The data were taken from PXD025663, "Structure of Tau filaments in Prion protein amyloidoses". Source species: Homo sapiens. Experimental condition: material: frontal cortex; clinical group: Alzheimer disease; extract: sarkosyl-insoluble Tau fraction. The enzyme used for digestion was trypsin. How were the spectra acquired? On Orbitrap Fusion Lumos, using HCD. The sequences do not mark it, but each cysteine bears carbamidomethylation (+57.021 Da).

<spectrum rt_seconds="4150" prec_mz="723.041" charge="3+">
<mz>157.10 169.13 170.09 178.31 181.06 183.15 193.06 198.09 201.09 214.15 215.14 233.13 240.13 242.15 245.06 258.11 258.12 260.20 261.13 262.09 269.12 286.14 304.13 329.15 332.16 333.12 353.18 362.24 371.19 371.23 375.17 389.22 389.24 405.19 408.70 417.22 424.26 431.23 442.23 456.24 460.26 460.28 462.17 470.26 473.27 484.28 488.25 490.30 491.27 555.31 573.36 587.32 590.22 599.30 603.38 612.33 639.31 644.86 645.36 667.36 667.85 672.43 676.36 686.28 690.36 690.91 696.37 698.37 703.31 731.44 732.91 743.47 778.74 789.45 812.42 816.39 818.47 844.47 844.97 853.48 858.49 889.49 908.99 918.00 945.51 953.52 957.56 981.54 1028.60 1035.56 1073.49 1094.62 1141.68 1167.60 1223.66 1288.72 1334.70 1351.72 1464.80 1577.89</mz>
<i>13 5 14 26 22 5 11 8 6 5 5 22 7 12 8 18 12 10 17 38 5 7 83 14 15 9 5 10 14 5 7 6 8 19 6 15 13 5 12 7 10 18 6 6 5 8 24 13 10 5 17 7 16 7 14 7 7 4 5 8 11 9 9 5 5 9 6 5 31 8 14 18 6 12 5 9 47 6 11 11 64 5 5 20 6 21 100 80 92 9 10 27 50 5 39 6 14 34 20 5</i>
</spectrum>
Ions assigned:
* 198.09 = b2-CH4SO
* 245.06 = b2-NH3
* 262.09 = b2
* 269.12 = b3-CH4SO
* 329.15 = internal AEQ
* 333.12 = b3
* 353.18 = internal EQI-H2O
* 362.24 = y3
* 371.19 = internal EQI
* 442.23 = internal AEQI
* 462.17 = b4
* 473.27 = y4-NH3
* 484.28 = internal EQII
* 490.30 = y4
* 491.27 = y8^2+
* 590.22 = b5
* 603.38 = y5
* 612.33 = y10^2+
* 639.31 = b6-CH4SO
* 667.36 = y11-H2O^2+
* 667.85 = y11-NH3^2+
* 676.36 = y11^2+
* 686.28 = b6-NH3
* 703.31 = b6
* 731.44 = y6
* 732.91 = y12^2+
* 789.45 = y13^2+
* 816.39 = b7
* 818.47 = y7
* 844.47 = y14-H2O^2+
* 844.97 = y14-NH3^2+
* 853.48 = y14^2+
* 908.99 = y15-H2O^2+
* 918.00 = y15^2+
* 953.52 = y16^2+
* 981.54 = y8
* 1073.49 = b9
* 1094.62 = y9
* 1223.66 = y10
* 1334.70 = y11-NH3
* 1351.72 = y11
* 1464.80 = y12
* 1577.89 = y13
First choice: NM[Oxidation]AEQIIQEIYSQIQSKK - 0.99
Modifications: oxidation on M2 | Formula: C93H155N25O32S | Monoisotopic mass: 2166.0991 Da | Bonds covered: 14 of 17 | Protein: Transketolase (TKT, P29401) | Protein's organism: Homo sapiens | Measured neutral mass: 2166.101 Da | Residues whose order the peaks leave open: N1-M2, S16-K18